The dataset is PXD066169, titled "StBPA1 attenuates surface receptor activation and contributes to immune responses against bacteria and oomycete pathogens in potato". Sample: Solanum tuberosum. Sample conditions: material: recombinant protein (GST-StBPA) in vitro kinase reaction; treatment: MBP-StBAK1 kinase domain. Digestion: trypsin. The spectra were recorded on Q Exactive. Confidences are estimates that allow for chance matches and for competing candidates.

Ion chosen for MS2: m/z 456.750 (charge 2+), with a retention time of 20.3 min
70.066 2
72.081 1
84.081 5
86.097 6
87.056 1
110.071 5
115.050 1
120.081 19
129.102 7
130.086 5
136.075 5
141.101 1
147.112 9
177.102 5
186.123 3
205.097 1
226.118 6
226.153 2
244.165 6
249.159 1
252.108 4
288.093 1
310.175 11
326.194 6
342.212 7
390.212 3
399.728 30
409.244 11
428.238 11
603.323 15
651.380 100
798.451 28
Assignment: GGFGK[Carbamidomethyl]VYK 75%
What each peak is: 72.08 -> imm(V); 84.08 -> imm(K-NH3); 87.06 -> a2; 115.05 -> b2; 120.08 -> imm(F); 129.10 -> y1-H2O; 130.09 -> y1-NH3; 136.08 -> imm(Y); 147.11 -> y1; 177.10 -> internal GF-CO; 205.10 -> internal GF; 310.18 -> y2; 326.19 -> y5(2+); 342.21 -> internal GK[Carbamidomethyl]V; 390.21 -> internal FGK[Carbamidomethyl]; 399.73 -> y6(2+); 409.24 -> y3; 428.24 -> y7(2+); 603.32 -> b6; 651.38 -> y5; 798.45 -> y6